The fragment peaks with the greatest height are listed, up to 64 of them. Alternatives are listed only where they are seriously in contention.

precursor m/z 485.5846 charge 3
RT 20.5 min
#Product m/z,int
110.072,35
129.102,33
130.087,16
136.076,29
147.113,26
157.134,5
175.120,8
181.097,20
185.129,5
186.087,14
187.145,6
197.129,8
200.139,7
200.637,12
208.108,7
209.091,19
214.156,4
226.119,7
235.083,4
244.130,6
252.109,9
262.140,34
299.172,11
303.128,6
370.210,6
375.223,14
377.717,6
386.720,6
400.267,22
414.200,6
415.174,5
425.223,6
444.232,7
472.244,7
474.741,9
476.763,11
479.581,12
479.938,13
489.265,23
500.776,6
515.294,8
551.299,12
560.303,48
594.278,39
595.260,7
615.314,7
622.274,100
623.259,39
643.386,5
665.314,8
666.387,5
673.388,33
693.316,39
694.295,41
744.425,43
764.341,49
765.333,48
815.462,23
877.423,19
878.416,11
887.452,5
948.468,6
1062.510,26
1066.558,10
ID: QPYNHAALANIDK
Chance of being right: 99%
Mods: none
Precursor error: +0.4 ppm
Share of listed intensity explained: 80%
Bond coverage: 11 of 12
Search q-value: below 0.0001
Protein match: RNase III domain-containing protein (SMACR_05079, A0A8S8ZWS2)
Position in protein: 272-284
Protein's organism: Sordaria macrospora
Neutral mass: 1453.732 Da
Residues whose order the peaks leave open: Q1-P2
Labelled peaks: {"H immonium": 110.072, "y1-H2O": 129.102, "y1-NH3": 130.087, "Y immonium": 136.076, "y1": 147.113, "AL-CO internal": 157.134, "AL internal": 185.129, "AN internal": 186.087, "b2-H2O": 208.108, "b2-NH3": 209.091, "b2": 226.119, "y2-H2O": 244.130, "NH internal": 252.109, "y2": 262.140, "LAN internal": 299.172, "ALAN internal": 370.210, "y3": 375.223, "ANID internal": 414.200, "YNH internal": 415.174, "y4-NH3": 472.244, "b9-H2O++": 474.741, "y9++": 476.763, "p-H2O+++": 479.581, "y4": 489.265, "y5": 560.303, "y11++": 615.314, "b5-H2O": 622.274, "b5-NH3": 623.259, "y6": 673.388, "b6-H2O": 693.316, "b6-NH3": 694.295, "y7": 744.425, "b7-H2O": 764.341, "b7-NH3": 765.333, "y8": 815.462, "b8-H2O": 877.423, "b8-NH3": 878.416, "b9-H2O": 948.468, "b10-H2O": 1062.510, "y10": 1066.558}
Looks chimeric with: QLLTLDEKDPKR, 3+, precursor 485.94. Ions: y1 175.120, y3 400.267, y4 515.294, y5 643.386, y7 887.452

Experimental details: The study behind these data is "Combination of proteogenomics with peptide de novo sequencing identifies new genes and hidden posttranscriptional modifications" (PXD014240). Material from Sordaria macrospora was analysed. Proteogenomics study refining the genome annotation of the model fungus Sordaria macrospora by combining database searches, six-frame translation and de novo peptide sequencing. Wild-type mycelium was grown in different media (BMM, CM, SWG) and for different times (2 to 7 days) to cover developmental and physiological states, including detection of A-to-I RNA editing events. Experimental condition: strain: R19027 (wild type); genotype: wild type; genome: PRJNA391581; material: mycelium; time: 7 days; medium: BMM liquid medium; method: trypsin digestion, pH 8. Cleaved with trypsin.